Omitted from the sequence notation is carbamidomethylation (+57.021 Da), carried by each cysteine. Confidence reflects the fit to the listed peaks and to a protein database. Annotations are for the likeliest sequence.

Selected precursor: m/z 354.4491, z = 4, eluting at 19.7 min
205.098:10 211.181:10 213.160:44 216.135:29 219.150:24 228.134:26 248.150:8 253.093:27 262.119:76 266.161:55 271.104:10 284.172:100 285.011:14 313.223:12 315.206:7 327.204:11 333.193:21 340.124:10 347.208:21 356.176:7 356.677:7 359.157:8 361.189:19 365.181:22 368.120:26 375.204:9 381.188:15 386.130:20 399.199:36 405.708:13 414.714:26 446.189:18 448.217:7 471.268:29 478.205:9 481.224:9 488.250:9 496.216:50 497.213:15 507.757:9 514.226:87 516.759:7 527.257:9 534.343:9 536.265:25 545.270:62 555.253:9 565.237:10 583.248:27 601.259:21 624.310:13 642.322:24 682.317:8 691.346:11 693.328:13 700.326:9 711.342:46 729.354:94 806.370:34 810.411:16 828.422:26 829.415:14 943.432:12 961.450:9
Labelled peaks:
205.098	int(GF)
213.160	b2
216.135	int(SK)
228.134	int(LGG)
253.093	int(DH)
262.119	int(GGF)
266.161	y2-H2O
284.172	y2
315.206	int(VSK)
327.204	int(VLGG)
356.176	y6-H2O++
359.157	int(KDD)
361.189	int(GGFV)
365.181	y6++
368.120	int(DDH)
375.204	int(LGGF)
381.188	y3-H2O
399.199	y3
405.708	y7-H2O++
414.714	y7++
446.189	int(SKDD)
488.250	y8++
496.216	y4-H2O
507.757	y9-H2O++
514.226	y4
516.759	y9++
536.265	y10-H2O++
545.270	y10++
624.310	y5-H2O
642.322	y5
711.342	y6-H2O
729.354	y6
810.411	y7-H2O
828.422	y7
Sequences that fit:
1. IVLGGFVSKDDHK | 0.99
Mods: none
Theoretical neutral mass: 1413.7616 Da
Precursor error: +4.0 ppm
Intensity explained: 72%
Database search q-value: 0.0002
Neutral mass: 1413.767 Da
Residues whose order the peaks leave open: I1-V2, H12-K13

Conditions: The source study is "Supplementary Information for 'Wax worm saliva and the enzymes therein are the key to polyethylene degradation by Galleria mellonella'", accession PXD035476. Derived from Galleria mellonella. Conditions of this sample: material: saliva; time: larva; medium: beeswax. The digest was prepared with trypsin. What were the spectra measured on? Q Exactive HF.